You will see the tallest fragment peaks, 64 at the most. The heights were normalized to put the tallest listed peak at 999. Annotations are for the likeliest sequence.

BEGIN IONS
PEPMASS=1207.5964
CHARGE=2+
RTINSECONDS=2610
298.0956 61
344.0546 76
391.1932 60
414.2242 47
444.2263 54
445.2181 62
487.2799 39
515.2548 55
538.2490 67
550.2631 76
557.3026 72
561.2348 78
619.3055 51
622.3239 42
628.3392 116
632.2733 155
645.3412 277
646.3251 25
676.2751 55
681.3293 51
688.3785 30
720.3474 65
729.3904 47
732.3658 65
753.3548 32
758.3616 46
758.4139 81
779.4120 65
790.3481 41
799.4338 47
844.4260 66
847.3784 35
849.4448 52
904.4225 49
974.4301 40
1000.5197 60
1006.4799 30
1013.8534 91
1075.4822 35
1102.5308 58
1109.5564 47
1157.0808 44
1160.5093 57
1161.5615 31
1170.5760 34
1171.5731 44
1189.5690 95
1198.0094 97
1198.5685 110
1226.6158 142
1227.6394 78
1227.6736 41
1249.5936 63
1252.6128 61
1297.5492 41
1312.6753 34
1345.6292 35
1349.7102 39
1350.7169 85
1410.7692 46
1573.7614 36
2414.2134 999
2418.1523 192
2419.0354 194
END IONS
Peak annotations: 444.23 -> b4; 557.30 -> b5; 628.34 -> b6; 645.34 -> y5; 729.39 -> b7; 758.41 -> y6; 844.43 -> b8; 1000.52 -> y8; 1075.48 -> b10; 1170.58 -> b11-18; 1171.57 -> b11-18 M+1; 1198.57 -> p-18^2; 1226.62 -> y10; 1410.77 -> y12
Best candidate: VWSALATDC(cam)ALPENQLPMELR
Confidence in the match: very high
PTMs: carbamidomethylation on C9
Theoretical neutral mass: 2413.1770 Da
Intensity explained: 23%
Bonds covered: 11 of 20
Precursor neutral mass: 2413.178 Da

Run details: The biological material was derived from Caulobacter vibrioides NA1000. The sample: strain: NA1000; material: whole cells. Proteins were cut into peptides with trypsin. Which instrument? timsTOF Pro.